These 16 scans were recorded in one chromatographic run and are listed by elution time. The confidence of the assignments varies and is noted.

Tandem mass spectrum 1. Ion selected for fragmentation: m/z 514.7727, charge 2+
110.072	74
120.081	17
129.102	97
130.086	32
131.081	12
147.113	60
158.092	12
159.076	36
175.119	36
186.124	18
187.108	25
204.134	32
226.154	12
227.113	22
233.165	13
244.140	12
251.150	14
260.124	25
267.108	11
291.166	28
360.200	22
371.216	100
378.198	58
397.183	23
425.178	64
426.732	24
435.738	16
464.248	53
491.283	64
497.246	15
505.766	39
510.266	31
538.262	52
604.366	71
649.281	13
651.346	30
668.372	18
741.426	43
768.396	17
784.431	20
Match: TGEHIISSGK (0.99)
Fragment assignments:
147.113  y1 +K
204.134  y2 +G
291.166  y3 +S
378.198  y4 +S
491.283  y5 +I
604.366  y6 +I
741.426  y7 +H
371.216  y7++
435.738  y8++ +E
464.248  y9++ +G
159.076  b2 +TG
425.178  b4 +EH
538.262  b5 +I
651.346  b6 +I
129.102  y1-H2O
130.086  y1-NH3
186.124  y2-H2O
187.108  y2-NH3
426.732  y8-H2O++
131.081  a2
260.124  a3
397.183  a4
510.266  a5
505.766  precursor-H2O++
251.150  int(HI)
267.108  int(EH)
110.072  immonium H

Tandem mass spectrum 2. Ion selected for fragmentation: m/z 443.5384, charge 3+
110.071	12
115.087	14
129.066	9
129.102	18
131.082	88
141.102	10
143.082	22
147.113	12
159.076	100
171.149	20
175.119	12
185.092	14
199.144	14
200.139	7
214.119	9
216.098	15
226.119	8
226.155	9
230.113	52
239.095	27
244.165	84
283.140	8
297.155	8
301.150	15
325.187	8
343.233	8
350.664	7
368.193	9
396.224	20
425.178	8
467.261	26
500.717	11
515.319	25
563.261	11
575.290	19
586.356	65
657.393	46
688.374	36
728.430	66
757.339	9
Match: TNLNEGHQMER (0.90)
Fragment assignments:
175.119  y1 +R
563.261  y4 +QME
350.664  y5++ +H
757.339  y6 +G
500.717  y8++ +NE
216.098  b2 +TN
110.071  immonium H
Probable co-eluting peptide: SAAAAATVPK, charge 2, m/z 443.75; its peaks: y1 147.113, b2 159.076, b3 230.113, y2 244.165, b4 301.150, y3 343.233, y5 515.319, y6 586.356, y7 657.393, y8 728.430

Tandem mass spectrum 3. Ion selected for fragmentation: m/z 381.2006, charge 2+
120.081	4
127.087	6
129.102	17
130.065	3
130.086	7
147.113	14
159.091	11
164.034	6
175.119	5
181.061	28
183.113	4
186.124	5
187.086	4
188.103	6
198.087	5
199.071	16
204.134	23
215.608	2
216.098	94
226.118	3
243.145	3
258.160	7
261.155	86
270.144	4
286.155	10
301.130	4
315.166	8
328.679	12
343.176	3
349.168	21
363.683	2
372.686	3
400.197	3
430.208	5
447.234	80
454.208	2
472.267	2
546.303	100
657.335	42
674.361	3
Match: SQVWGGK (0.99)
Fragment assignments:
147.113  y1 +K
204.134  y2 +G
261.155  y3 +G
447.234  y4 +W
546.303  y5 +V
674.361  y6 +Q
216.098  b2 +SQ
315.166  b3 +V
129.102  y1-H2O
130.086  y1-NH3
186.124  y2-H2O
243.145  y3-H2O
430.208  y4-NH3
215.608  y4-NH3++
657.335  y6-NH3
198.087  b2-H2O
199.071  b2-NH3
188.103  a2
372.686  precursor-NH3++
258.160  int(VW-CO)
286.155  int(VW)
301.130  int(WGG)
343.176  int(VWG)
400.197  int(VWGG)
159.091  immonium W

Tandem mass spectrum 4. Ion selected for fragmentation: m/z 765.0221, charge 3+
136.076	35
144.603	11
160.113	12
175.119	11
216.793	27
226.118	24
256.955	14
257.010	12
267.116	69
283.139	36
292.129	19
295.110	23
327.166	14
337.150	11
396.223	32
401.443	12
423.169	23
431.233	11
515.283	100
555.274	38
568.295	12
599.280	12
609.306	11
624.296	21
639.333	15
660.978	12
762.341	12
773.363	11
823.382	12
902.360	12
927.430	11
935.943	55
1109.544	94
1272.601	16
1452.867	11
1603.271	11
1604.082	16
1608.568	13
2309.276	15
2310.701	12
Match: MYQPQTSNAYPSSAQAHQQR (0.90)
Fragment assignments:
175.119  y1 +R
431.233  y3 +QQ
568.295  y4 +H
639.333  y5 +A
1109.544  y10
555.274  y10++
1272.601  y11 +Y
823.382  y15++
935.943  y17++ +PQ
624.296  y17+++
295.110  b2 +MY
423.169  b3 +Q
927.430  y17-NH3++
267.116  a2
226.118  int(QP)
292.129  int(YQ)
327.166  int(PQT)
599.280  int(PQTSNA)
136.076  immonium Y

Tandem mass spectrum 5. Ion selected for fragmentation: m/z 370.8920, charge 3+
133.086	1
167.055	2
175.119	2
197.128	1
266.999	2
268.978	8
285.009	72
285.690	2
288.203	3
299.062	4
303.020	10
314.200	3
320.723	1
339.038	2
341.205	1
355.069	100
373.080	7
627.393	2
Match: QLLEPK(gg)LR (0.90)
Fragment assignments:
175.119  y1 +R
288.203  y2 +L
627.393  y4 +PK(gg)
314.200  y4++

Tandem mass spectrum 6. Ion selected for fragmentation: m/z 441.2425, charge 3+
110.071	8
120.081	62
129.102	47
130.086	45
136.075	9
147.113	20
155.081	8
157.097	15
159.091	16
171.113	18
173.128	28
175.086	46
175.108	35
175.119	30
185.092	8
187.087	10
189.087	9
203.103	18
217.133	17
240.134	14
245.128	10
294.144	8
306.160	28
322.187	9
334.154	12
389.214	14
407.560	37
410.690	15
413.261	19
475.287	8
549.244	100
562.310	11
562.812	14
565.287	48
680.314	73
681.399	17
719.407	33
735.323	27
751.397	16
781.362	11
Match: TPFEKPFSAAVK (0.90)
Fragment assignments:
147.113  y1 +K
475.287  y5
719.407  y7 +PF
562.310  y10++ +FEK
407.560  y11+++ +P
129.102  y1-H2O
130.086  y1-NH3
171.113  a2
120.081  immonium F
562.812  y10++ isotope

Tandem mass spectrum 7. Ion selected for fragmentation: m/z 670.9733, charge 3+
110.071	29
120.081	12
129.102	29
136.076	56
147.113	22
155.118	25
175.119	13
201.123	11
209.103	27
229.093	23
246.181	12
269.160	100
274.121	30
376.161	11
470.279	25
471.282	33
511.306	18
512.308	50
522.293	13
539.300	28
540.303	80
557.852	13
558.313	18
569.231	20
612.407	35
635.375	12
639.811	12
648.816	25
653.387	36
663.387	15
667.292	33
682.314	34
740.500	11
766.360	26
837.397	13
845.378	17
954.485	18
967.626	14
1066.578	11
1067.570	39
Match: AHASSDLYTNNAVFDEEK (0.90)
Fragment assignments:
147.113  y1 +K
667.292  y5
766.360  y6 +V
837.397  y7 +A
209.103  b2 +AH
569.231  b6
682.314  b7 +L
845.378  b8 +Y
129.102  y1-H2O
110.071  immonium H
120.081  immonium F
136.076  immonium Y
Probable co-eluting peptide: NNFNLKPGVIVK, charge 2, m/z 671.89; its peaks: b2 229.093, y2 246.181, b3 376.161, y6 612.407, y7 740.500, y9 967.626

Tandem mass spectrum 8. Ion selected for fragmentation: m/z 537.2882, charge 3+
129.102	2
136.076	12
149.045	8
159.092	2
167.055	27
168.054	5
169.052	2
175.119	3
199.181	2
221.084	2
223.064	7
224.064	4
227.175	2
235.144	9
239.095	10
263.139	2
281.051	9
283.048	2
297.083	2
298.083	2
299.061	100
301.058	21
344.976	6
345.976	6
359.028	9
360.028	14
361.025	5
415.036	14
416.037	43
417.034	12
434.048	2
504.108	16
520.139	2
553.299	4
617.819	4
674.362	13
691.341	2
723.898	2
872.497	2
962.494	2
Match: YVLEYHYTPLRR (0.90)
Fragment assignments:
175.119  y1 +R
553.299  y8++
617.819  y9++ +E
674.362  y10++ +L
723.898  y11++ +V
263.139  b2 +YV
235.144  a2
136.076  immonium Y

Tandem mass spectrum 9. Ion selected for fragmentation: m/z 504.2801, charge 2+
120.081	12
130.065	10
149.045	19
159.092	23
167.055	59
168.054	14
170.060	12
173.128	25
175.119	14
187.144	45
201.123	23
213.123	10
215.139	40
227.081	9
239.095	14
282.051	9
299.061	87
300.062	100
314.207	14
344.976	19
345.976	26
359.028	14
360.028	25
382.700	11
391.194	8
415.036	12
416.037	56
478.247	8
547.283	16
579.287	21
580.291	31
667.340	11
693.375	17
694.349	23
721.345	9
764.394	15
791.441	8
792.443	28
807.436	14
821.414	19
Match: SLLFTSSPR (0.99)
Fragment assignments:
175.119  y1 +R
547.283  y5
694.349  y6 +F
807.436  y7 +L
201.123  b2 +SL
314.207  b3 +L
173.128  a2
120.081  immonium F

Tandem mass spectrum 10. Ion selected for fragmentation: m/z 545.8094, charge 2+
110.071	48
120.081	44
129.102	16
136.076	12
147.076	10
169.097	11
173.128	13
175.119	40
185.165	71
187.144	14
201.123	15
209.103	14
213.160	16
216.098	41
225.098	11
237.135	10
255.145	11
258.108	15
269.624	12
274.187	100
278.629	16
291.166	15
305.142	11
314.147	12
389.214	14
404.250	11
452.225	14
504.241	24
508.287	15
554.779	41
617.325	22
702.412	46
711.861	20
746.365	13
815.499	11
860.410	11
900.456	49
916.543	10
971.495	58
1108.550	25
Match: SSTINALLGSK (0.90)
Fragment assignments:
291.166  y3 +GSK
404.250  y4 +L
702.412  y7 +NAL
815.499  y8 +I
916.543  y9 +T
129.102  y1-H2O
258.108  b3-H2O
147.076  a2
Probable co-eluting peptide: VLSQVHAGTSFGYIR, charge 3, m/z 545.63; its peaks: y1 175.119, b2 213.160, y4 508.287, y8 900.456, y9 971.495, y10 1108.550

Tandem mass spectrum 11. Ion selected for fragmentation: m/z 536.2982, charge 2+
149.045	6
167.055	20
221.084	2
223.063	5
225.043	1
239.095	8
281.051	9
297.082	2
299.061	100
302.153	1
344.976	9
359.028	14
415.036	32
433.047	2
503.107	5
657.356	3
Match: LGMIPADGIGK (0.60); else something unlisted (0.40)
Fragment assignments:
657.356  y7
302.153  b3 +LGM

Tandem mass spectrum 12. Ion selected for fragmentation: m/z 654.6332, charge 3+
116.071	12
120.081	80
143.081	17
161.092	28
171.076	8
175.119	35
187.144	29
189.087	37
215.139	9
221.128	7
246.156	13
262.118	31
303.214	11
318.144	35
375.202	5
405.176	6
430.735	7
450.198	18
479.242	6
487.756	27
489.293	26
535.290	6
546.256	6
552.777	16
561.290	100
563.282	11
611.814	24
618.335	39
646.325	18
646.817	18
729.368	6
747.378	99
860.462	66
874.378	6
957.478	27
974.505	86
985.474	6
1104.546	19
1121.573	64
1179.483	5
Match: TLFGINHYTGSC(cam)SYDAR (0.90)
Fragment assignments:
175.119  y1 +R
246.156  y2 +A
1179.483  y10
874.378  y15++
215.139  b2 +TL
1104.546  b10
552.777  b10++
187.144  a2
120.081  immonium F
Probable co-eluting peptide: STFNLEEWKR, charge 2, m/z 655.33; its peaks: b2 189.087, y2 303.214, b4 450.198, y3 489.293, b5 563.282, y4 618.335, y5 747.378, y6 860.462, y7 974.505, y8 1121.573

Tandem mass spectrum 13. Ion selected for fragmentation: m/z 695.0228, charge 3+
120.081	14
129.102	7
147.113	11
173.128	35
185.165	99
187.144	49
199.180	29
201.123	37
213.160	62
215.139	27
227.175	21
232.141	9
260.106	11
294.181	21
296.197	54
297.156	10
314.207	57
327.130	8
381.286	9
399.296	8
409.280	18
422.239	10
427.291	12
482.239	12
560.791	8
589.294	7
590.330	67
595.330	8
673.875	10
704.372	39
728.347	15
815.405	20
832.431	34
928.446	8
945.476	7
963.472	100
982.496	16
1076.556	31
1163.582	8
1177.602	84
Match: TVIISNPNDFPDVVNHSSK (0.90)
Fragment assignments:
147.113  y1 +K
982.496  y9
728.347  y13++
201.123  b2 +TV
314.207  b3 +I
427.291  b4 +I
129.102  y1-H2O
296.197  b3-H2O
409.280  b4-H2O
173.128  a2
399.296  a4
327.130  int(PND)
120.081  immonium F
Probable co-eluting peptide: IVTIMQNPAQFK, charge 2, m/z 695.38; its peaks: b2 213.160, y2 294.181, y3 422.239, y5 590.330, y6 704.372, y7 832.431, y8 963.472, y9 1076.556, y10 1177.602

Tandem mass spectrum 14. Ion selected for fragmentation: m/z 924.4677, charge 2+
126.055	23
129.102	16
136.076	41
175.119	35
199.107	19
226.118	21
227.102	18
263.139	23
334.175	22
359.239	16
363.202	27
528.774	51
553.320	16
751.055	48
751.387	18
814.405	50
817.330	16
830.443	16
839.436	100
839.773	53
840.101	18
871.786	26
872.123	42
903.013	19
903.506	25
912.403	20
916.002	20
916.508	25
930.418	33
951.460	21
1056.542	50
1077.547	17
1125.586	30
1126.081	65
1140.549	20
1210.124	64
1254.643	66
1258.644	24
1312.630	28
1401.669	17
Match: VYAISSYIHPAGDDAIR (0.90)
Fragment assignments:
175.119  y1 +R
359.239  y3 +AI
814.405  y8
951.460  y9 +H
1401.669  y13
263.139  b2 +VY
334.175  b3 +A
136.076  immonium Y

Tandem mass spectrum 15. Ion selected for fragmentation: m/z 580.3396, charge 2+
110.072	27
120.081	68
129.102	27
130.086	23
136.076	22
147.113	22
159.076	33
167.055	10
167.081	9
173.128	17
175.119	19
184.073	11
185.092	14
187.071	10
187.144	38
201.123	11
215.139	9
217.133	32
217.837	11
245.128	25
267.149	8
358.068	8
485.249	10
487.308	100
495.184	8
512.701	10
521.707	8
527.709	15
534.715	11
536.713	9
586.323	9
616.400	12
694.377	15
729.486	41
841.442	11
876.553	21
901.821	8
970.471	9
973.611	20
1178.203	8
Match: DAPFLEVLKK (0.99)
Fragment assignments:
147.113  y1 +K
616.400  y5
729.486  y6 +L
876.553  y7 +F
973.611  y8 +P
487.308  y8++
187.071  b2 +DA
129.102  y1-H2O
130.086  y1-NH3
159.076  a2
217.133  int(PF-CO)
245.128  int(PF)
586.323  int(PFLEV)
120.081  immonium F

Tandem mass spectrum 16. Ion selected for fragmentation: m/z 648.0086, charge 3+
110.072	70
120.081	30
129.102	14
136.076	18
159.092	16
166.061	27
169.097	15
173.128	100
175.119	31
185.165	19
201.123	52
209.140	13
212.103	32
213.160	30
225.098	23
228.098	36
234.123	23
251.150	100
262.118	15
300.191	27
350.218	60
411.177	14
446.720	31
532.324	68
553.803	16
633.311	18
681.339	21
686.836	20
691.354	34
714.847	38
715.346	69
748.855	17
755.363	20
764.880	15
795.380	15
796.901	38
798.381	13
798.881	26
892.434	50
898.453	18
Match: IHVPNPTWVNHDPLFR (0.90)
Fragment assignments:
175.119  y1 +R
532.324  y4 +PLF
898.453  y7 +NHD
691.354  y11++
796.901  y13++ +PN
251.150  b2 +IH
350.218  b3 +V
110.072  immonium H
120.081  immonium F
159.092  immonium W

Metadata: Source species: Phaffia rhodozyma. The sample was digested using trypsin. Acquisition details: instrument Q Exactive HF-X, fragmentation HCD.